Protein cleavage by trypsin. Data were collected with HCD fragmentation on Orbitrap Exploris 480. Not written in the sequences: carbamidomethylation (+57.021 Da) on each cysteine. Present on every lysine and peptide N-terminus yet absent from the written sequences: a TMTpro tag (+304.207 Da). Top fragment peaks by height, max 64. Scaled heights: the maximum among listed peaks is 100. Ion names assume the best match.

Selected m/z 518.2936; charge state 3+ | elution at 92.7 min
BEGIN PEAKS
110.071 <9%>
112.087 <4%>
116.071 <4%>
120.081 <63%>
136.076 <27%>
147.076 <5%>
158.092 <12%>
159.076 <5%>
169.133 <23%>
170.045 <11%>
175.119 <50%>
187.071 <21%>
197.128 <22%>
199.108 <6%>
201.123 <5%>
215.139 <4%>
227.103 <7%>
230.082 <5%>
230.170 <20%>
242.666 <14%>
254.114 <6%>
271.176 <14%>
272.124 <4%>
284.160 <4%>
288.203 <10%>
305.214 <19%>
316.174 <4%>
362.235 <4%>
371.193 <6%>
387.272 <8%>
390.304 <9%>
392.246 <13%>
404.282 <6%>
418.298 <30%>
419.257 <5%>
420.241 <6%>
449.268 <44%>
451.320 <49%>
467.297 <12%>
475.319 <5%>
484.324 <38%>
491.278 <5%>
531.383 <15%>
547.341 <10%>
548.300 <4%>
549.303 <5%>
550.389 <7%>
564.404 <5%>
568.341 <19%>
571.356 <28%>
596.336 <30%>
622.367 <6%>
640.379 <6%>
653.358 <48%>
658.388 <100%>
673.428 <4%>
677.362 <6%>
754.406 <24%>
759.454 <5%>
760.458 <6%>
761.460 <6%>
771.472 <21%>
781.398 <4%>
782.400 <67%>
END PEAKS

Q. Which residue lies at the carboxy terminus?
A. R, that is, arginine.

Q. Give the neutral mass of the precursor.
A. Evaluating 3 × (m/z − 1.00728) gives 1551.859 Da.

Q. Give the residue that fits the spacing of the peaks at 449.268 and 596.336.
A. The two peaks differ by 147.068; this matches phenylalanine (F), residue mass 147.068.

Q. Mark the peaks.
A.
ion	m/z
y6	658.388
b5	782.400
Imm-F	120.081
y1	175.119
b4	653.358
b2	449.268
y4	484.324
b3	596.336
y5	571.356
a5	754.406
internal-PV-CO	169.133
internal-PV	197.128
internal-GE	187.071
y7	771.472
a3	568.341
tag ion	305.214
y2-NH3	271.176
y4++	242.666
b1	392.246
y1-NH3	158.092
y4-NH3	467.297
y2	288.203
y3	387.272
internal-SSP-H2O	254.114
internal-SSPV	371.193
y6-H2O	640.379
internal-IS	201.123
internal-GE-CO	159.076
Imm-R-NH3	112.087
internal-SPV	284.160
internal-SSP	272.124

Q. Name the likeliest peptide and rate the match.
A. {"SGFGEISSPVIR": "99%"}

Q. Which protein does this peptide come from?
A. Nuclear pore complex protein Nup107 (NUP107, P57740), residues 4 to 15.

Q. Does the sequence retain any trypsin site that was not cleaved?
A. No site was missed.